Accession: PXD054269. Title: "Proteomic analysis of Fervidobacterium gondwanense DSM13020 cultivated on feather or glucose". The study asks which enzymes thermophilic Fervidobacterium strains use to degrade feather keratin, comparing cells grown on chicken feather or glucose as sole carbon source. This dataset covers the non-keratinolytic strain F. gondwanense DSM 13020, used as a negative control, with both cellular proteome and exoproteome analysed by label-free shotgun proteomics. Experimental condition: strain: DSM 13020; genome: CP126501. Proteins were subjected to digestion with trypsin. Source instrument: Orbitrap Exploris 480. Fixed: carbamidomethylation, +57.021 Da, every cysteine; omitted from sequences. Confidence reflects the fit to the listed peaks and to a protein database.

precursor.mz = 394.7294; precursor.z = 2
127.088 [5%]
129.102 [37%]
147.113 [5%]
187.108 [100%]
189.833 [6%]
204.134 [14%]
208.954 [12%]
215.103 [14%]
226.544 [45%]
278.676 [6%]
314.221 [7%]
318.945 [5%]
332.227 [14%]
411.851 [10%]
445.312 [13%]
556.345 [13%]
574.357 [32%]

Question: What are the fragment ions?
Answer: y1 +K = 147.113 | y2 +G = 204.134 | y3 +K = 332.227 | y4 +L = 445.312 | y5 +E = 574.357 | b2 +DV = 215.103 | y1-H2O = 129.102 | y5-H2O = 556.345 | y5-H2O^2+ = 278.676 | a2 = 187.108

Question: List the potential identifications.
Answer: DVELKGK [99%]

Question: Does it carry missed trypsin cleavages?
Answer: 1; cleavage was missed after K5.

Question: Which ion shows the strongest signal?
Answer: The signal at m/z 187.108 is annotated a2: the first 2 residues (DV), charge 1+, minus CO.

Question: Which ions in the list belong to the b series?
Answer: b2.